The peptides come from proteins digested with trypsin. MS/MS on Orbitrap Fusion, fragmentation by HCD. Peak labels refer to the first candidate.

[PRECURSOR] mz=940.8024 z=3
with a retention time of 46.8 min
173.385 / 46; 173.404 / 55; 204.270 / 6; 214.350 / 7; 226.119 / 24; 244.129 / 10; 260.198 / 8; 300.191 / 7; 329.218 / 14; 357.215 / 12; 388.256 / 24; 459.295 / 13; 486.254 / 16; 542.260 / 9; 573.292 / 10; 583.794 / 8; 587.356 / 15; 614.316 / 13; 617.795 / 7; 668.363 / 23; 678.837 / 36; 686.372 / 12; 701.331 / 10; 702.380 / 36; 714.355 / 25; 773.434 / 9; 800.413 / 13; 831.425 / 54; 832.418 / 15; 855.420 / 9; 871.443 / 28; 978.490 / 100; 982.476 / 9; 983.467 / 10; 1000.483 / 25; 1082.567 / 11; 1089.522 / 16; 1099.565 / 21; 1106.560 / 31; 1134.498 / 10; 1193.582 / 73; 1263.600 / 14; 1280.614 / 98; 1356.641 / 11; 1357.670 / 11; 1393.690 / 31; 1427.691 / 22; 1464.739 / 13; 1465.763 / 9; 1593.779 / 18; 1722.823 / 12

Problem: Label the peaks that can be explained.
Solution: y2 +IK at 260.198, y4 +GA at 388.256, y5 +A at 459.295, y6 +Q at 587.356, y7 +D at 702.380, y8 +E at 831.425, y9 +F at 978.490, y10 +Q at 1106.560, y11 +S at 1193.582, y12 +S at 1280.614, y13 +L at 1393.690, y14 +A at 1464.739, y15 +E at 1593.779, b3 +ATA at 244.129, b4 +I at 357.215, b5 +E at 486.254, b6 +S at 573.292, b7 +I at 686.372, b8 +N at 800.413, b9 +A at 871.443, b10 +E at 1000.483, b11 +V at 1099.565, b13 +QE at 1356.641, b14 +A at 1427.691, y10-17 at 1089.522, y12-17 at 1263.600, b3-18 at 226.119, b7-18 at 668.363, b10-18 at 982.476, b10-17 at 983.467, a4 at 329.218

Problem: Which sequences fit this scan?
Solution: ATAIESINAEVQEALSSQFEDQAGAIK
Conf.: 0.99

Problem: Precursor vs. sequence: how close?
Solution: The expected m/z is 940.8014, making the error +1.0 ppm.